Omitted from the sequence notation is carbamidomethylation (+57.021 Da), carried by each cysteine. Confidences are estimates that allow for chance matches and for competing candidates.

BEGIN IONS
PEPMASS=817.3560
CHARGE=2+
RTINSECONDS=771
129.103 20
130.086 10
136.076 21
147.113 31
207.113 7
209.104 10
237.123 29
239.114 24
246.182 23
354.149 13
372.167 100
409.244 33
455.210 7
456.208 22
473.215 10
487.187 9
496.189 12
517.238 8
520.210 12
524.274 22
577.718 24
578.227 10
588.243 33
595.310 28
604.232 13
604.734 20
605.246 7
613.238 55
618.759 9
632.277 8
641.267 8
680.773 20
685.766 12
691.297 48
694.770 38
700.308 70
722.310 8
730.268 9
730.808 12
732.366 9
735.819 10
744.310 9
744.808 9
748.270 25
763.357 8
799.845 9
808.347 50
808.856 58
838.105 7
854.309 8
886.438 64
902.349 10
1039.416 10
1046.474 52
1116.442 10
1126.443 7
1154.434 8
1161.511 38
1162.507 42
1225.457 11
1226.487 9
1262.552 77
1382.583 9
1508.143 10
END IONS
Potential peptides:
#1 YAHTDCPGHADYVK (near certain, 99%)
PTMs: only the fixed ones; Calculated mass: 1632.6991 Da; Share of listed intensity explained: 80%; Bond coverage: 12 of 13; Protein: Elongation factor Tu, mitochondrial (TUFM, P49411); Taxon: Homo sapiens
Annotation: 147.113 [y1 +K]; 246.182 [y2 +V]; 409.244 [y3 +Y]; 524.274 [y4 +D]; 595.310 [y5 +A]; 732.366 [y6 +H]; 886.438 [y8 +PG]; 1046.474 [y9 +C]; 1161.511 [y10 +D]; 1262.552 [y11 +T]; 700.308 [y12++ +H]; 735.819 [y13++ +A]; 372.167 [b3 +YAH]; 473.215 [b4 +T]; 588.243 [b5 +D]; 748.270 [b6 +C]; 902.349 [b8 +PG]; 1039.416 [b9 +H]; 520.210 [b9++]; 1225.457 [b11 +AD]; 613.238 [b11++]; 694.770 [b12++ +Y]; 744.310 [b13++ +V]; 129.103 [y1-H2O]; 130.086 [y1-NH3]; 1382.583 [y12-NH3]; 691.297 [y12-H2O++]; 455.210 [b4-H2O]; 730.268 [b6-H2O]; 604.232 [b11-H2O++]; 685.766 [b12-H2O++]; 207.113 [a2]; 808.347 [precursor-H2O++]; 808.856 [precursor-NH3++]; 209.104 [int. AH]; 239.114 [int. HT]; 641.267 [int. PGHADY]; 136.076 [immonium Y]; 744.808 [b13++ 13C]; 1162.507 [y10 13C]

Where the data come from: Organism of origin: Homo sapiens. These are HCD spectra.